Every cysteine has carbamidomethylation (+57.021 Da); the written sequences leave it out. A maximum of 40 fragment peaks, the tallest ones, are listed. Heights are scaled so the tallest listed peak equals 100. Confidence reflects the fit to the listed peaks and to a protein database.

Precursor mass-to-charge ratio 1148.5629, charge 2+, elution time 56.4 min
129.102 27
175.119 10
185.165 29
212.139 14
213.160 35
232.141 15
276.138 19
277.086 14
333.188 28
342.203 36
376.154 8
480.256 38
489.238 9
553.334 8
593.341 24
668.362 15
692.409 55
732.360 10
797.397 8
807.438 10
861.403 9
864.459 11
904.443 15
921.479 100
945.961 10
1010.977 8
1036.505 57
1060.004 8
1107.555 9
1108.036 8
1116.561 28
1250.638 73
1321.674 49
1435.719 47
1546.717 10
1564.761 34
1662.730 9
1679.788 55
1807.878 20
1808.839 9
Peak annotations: y9 = 921.48, y12 = 1250.64, y10 = 1036.51, y16 = 1679.79, y6 = 692.41, y13 = 1321.67, y14 = 1435.72, y4 = 480.26, b3 = 342.20, b2 = 213.16, y15 = 1564.76, a2 = 185.17, y3 = 333.19, precursor-CH4SO++ = 1116.56, y5 = 593.34, y17 = 1807.88, internal-M(ox)K = 276.14, y17++ = 904.44, b6-CH4SO = 668.36, y2 = 232.14, internal-EM(ox) = 277.09, y8 = 864.46, y1 = 175.12, b6 = 732.36, y7 = 807.44, b7 = 861.40, b4 = 489.24, b5-CH4SO = 553.33, internal-VEM(ox) = 376.15
Suggested sequence: IVEM(ox)KDENATLDGGDVLFTGR
Reliability: 99%
Close rivals: none found
Chemical formula: C97H158N26O36S
Bond coverage: 18 of 20
Protein's organism: Homo sapiens
Order not shown by the fragments: I1-V2, T10-L11

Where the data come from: Origin (species): Homo sapiens. Sample conditions: clinical group: histologically normal; time: adult; material: retina; extract: basic reversed-phase peptide fractionation; method: basic reversed-phase fractionation, LTQ Orbitrap Elite; fraction: 10. Fragmentation by HCD.